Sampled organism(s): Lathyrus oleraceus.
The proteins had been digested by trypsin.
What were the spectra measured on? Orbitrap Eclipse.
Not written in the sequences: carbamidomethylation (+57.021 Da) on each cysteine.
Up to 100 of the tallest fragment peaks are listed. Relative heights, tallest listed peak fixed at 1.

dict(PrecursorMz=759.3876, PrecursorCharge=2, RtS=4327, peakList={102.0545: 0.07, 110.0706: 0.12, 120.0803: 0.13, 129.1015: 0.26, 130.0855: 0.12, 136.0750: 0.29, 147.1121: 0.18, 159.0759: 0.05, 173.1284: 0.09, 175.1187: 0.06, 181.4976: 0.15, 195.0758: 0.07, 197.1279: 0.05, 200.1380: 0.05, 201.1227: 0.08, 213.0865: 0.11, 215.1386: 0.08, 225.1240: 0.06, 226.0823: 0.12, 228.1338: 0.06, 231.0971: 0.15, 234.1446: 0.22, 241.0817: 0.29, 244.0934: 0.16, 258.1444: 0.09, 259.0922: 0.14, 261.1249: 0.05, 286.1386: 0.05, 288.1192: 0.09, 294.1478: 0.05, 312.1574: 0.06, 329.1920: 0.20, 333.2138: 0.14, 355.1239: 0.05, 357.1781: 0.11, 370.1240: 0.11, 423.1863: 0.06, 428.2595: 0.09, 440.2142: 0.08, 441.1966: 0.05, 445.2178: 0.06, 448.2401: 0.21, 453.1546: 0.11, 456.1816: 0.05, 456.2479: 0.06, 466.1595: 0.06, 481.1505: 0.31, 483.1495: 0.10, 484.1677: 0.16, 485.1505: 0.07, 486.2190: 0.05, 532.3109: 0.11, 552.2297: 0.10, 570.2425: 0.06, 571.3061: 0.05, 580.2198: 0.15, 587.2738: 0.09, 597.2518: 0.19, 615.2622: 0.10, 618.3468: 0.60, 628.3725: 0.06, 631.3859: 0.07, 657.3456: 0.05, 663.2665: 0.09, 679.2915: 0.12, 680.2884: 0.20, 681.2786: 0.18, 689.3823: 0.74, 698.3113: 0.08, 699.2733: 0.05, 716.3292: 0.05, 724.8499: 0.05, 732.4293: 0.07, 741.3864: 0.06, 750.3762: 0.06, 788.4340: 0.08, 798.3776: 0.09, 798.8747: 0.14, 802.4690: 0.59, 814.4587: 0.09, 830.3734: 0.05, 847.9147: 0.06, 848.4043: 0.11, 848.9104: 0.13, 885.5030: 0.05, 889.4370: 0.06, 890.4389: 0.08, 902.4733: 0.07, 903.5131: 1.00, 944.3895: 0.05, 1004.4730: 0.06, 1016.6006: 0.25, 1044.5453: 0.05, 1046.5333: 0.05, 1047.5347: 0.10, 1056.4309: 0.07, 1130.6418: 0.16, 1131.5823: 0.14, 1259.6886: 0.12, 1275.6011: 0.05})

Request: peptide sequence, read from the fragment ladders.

The 2+ precursor ion, m/z 759.3876, has neutral mass 1516.761 Da.

Beginning at water plus a proton (19.018), read the y ions from the C-terminus:
y1 147.1121: +128.0943 = K
y2 234.1446: +87.0325 = S
y3 333.2138: +99.0692 = V
y4 448.2401: +115.0263 = D
y6 618.3468: +170.1067 = a gap that may be A + V, or G + L/I (this step gives no order)
y7 689.3823: +71.0355 = A
y8 802.4690: +113.0867 = L/I
y9 903.5131: +101.0441 = T
y10 1016.6006: +113.0875 = L/I
y11 1130.6418: +114.0412 = N
y12 1259.6886: +129.0468 = E
Last y ion to MH+: 258.08 = maybe E + E

Start at 1.007 (a proton) and follow the b series from the N-terminus:
b2 259.0922: +258.0849 = maybe E + E
b? 615.2622: +356.1700 = residues left unassigned

That gives {258.0849}ENLTLA{170.1067}DVSK; these steps do not settle the rest. Any L could be I.

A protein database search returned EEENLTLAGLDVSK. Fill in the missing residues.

258.0849 = EE (calculated 258.085)
170.1067 = GL (calculated 170.106)
Peptide mass: 1516.762 Da (calculated).

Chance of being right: 99%
Interpreted peaks: 147.1121 [y1] | 234.1446 [y2] | 333.2138 [y3] | 448.2401 [y4] | 618.3468 [y6] | 689.3823 [y7] | 802.4690 [y8] | 903.5131 [y9] | 1016.6006 [y10] | 1130.6418 [y11] | 1259.6886 [y12] | 259.0922 [b2] | 615.2622 [b5] | 129.1015 [y1-H2O] | 130.0855 [y1-NH3] | 885.5030 [y9-H2O] | 241.0817 [b2-H2O] | 370.1240 [b3-H2O] | 484.1677 [b4-H2O] | 485.1505 [b4-NH3] | 597.2518 [b5-H2O] | 102.0545 [a1] | 231.0971 [a2] | 750.3762 [p-H2O^2] | 197.1279 [LT-H2O internal] | 200.1380 [NL-CO internal] | 215.1386 [LT internal] | 226.0823 [EN-H2O internal] | 228.1338 [NL internal] | 244.0934 [EN internal] | 286.1386 [GLD internal] | 357.1781 [ENL internal] | 486.2190 [EENL internal]